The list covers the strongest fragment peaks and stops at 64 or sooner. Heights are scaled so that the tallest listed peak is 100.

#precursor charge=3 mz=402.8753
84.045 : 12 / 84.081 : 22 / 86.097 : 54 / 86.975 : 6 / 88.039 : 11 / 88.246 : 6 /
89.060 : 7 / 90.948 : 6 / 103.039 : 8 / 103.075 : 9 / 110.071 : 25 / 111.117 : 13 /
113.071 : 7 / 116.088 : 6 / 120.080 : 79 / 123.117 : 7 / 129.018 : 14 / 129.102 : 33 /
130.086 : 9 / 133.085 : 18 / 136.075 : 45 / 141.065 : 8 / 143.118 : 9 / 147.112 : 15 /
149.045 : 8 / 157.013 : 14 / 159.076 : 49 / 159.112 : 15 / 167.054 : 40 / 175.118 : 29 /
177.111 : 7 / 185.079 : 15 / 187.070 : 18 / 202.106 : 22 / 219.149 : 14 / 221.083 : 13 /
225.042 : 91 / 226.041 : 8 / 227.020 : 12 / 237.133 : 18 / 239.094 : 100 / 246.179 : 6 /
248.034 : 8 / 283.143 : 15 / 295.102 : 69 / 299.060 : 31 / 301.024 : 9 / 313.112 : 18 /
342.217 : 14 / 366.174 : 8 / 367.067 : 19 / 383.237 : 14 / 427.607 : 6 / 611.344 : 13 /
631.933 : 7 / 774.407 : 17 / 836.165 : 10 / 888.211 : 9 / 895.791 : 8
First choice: DAVFYEVHVK 0.99
Modifications: none; Theoretical neutral mass: 1205.6081 Da; Precursor mass error: -3.3 ppm; Share of listed intensity explained: 32%; Bonds covered: 6 of 9; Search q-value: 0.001; Protein match: maltose alpha-D-glucosyltransferase (treS, A0A0K2GH45); Residues: 11-20; Observed mass: 1205.604 Da; Residues the ladder does not order: D1-A2, V3-F4, E6-V7
Fragment annotation:
84.045  E-H2O immonium
84.081  K-NH3 immonium
88.039  a(1)
110.071  H immonium
120.080  F immonium
129.102  y(1)-H2O
130.086  y(1)-NH3
136.075  Y immonium
147.112  y(1)
159.076  a(2)
187.070  b(2)
246.179  y(2)
366.174  internal EVH
383.237  y(3)
611.344  y(5)
774.407  y(6)

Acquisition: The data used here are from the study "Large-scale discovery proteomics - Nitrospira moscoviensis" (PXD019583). The origin of the sample is Nitrospira moscoviensis. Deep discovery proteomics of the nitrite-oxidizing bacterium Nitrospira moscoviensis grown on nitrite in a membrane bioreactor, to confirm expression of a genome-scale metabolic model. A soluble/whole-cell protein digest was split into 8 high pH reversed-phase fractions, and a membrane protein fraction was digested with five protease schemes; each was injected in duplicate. Conditions of this sample: run type: fraction series; strain: M-1; genome: NZ_CP011801.1; material: cells; medium: NOB mineral salts medium with nitrite; setting: membrane bioreactor, steady state; extract: soluble protein fraction, high pH reversed-phase fractionated; fraction: high pH fraction 3. Digestion enzyme: trypsin. The mass spectrometer used for acquisition was Q Exactive.